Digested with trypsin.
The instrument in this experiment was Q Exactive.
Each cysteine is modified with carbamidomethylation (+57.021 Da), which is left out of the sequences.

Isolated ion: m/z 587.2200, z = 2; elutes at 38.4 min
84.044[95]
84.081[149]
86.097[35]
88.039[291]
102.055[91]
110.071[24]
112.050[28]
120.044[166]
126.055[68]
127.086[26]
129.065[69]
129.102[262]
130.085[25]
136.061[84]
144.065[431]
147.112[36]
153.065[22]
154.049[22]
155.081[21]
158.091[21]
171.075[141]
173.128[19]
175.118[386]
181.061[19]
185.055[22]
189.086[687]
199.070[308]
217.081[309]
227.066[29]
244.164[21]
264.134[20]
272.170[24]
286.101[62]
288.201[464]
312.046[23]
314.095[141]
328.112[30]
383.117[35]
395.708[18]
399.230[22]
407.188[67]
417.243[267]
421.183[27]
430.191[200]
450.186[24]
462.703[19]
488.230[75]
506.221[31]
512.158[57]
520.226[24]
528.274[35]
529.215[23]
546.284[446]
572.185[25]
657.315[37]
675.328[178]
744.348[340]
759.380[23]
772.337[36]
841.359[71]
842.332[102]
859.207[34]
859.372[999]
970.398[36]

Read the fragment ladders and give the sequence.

The neutral mass of the precursor (m/z 587.2200, 2+) is 1172.425 Da.

Stepping through the y ions from the C-terminus, beginning from water plus a proton (19.018):
y1 175.118: +156.100 = R
y2 288.201: +113.083 = L/I
y3 417.243: +129.042 = E
y4 546.284: +129.041 = E
y5 675.328: +129.044 = E
y6 842.332: +167.004 = S(+79.97)
How far from the last y ion to MH+? 331.10 = an open gap

Reading, N- to C-terminus: [331.10]S[+79.9663]EEELR (unresolved stretches are given as masses). L = Leu or Ile.

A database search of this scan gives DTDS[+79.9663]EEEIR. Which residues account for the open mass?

Gap 331.10 -> DTD (331.102)
Peptide mass: 1172.423 Da (calculated).

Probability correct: 99%
Peaks accounted for:
  84.044 imm. E-H2O
  86.097 imm. L/I
  88.039 a1+
  102.055 imm. E
  158.091 y1-NH3+
  175.118 y1+
  189.086 a2+
  199.070 b2-H2O+
  217.081 b2+
  288.201 y2+
  314.095 b3-H2O+
  399.230 y3-H2O+
  417.243 y3+
  430.191 y7-H3PO4++
  528.274 y4-H2O+
  546.284 y4+
  657.315 y5-H2O+
  675.328 y5+
  744.348 y6-H3PO4+
  842.332 y6+
  859.372 y7-H3PO4+